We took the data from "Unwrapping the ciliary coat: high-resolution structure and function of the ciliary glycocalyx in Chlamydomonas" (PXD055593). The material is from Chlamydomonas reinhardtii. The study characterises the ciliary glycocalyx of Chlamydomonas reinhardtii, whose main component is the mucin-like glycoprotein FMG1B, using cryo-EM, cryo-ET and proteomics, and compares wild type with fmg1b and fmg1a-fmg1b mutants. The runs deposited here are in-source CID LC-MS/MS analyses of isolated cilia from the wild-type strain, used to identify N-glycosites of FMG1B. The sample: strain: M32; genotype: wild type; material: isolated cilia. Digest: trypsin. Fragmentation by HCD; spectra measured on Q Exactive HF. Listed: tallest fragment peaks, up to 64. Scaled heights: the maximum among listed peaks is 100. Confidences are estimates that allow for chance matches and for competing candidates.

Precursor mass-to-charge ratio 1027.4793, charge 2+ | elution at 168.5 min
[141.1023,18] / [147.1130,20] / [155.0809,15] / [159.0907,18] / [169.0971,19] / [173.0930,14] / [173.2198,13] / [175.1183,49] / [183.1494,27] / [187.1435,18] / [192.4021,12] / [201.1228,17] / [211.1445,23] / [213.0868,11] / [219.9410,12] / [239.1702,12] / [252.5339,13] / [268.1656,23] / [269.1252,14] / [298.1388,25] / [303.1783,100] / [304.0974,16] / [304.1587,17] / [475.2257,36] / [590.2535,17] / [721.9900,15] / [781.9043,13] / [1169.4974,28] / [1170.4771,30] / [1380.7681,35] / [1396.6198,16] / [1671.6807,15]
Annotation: {"y1": 175.1183, "y2": 303.1783, "y4": 475.2257, "y5": 590.2535, "y10": 1169.4974, "y12": 1396.6198, "GPL internal": 268.1656, "Imm-W": 159.0907}
Peptide candidates:
1) FGPLGWNIPYGFDDGDQR	probable, 90%
Mods: none | Formula: C95H128N24O28 | Error: +5.4 ppm | Matched intensity: 40% | Bonds covered: 6 of 17 | Species: Chlamydomonas reinhardtii | Residues the ladder does not order: F1-W6, N7-I8, P9-D13, G15-D16